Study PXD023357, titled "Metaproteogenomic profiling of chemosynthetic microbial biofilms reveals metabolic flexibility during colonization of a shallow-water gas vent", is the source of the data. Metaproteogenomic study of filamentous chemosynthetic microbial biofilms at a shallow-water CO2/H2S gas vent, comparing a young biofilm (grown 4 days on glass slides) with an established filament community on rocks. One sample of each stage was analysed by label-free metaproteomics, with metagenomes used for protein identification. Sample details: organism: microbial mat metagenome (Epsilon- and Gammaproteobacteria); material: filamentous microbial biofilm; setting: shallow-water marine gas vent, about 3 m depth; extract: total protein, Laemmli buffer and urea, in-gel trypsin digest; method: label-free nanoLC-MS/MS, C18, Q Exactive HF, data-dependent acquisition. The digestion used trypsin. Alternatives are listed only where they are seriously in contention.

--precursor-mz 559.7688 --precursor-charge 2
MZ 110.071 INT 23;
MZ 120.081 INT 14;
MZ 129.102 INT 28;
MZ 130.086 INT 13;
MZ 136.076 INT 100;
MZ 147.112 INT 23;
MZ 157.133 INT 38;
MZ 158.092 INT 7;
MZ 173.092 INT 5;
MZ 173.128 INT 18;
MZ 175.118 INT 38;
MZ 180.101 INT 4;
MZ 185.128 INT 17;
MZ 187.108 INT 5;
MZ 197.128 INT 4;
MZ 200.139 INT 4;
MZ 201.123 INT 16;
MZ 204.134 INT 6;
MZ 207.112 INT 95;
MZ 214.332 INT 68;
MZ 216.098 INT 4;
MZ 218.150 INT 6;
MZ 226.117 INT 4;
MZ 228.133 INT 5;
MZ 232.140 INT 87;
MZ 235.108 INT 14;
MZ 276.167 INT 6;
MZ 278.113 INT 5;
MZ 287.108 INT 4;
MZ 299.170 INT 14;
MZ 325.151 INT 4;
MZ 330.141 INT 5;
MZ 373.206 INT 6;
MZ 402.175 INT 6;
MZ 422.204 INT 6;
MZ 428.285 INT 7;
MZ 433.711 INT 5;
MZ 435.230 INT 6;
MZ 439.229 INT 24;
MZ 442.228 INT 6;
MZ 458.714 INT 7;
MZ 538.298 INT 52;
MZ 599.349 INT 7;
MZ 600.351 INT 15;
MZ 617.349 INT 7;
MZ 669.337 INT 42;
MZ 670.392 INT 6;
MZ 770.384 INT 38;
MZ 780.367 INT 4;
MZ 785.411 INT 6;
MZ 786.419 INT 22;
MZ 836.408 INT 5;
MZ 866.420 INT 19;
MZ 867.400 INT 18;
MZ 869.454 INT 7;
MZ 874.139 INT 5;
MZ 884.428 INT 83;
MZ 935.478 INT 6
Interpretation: AYNTMVYTR (confident, 99%)
Mods: none
Molecular formula: C49H75N13O15S
Precursor mass error: +0.4 ppm
Cleavages seen: 7 of 8
Measured neutral mass: 1117.523 Da
Order not fixed by the main ion series: A1-Y2
Marked peaks:
175.118 → y1
276.167 → y2
439.229 → y3
538.298 → y4
669.337 → y5
770.384 → y6
884.428 → y7
235.108 → b2
158.092 → y1-NH3
422.204 → y3-NH3
866.420 → y7-H2O
867.400 → y7-NH3
433.711 → y7-H2O^2
207.112 → a2
216.098 → int(NT)
278.113 → int(YN)
136.076 → imm. Y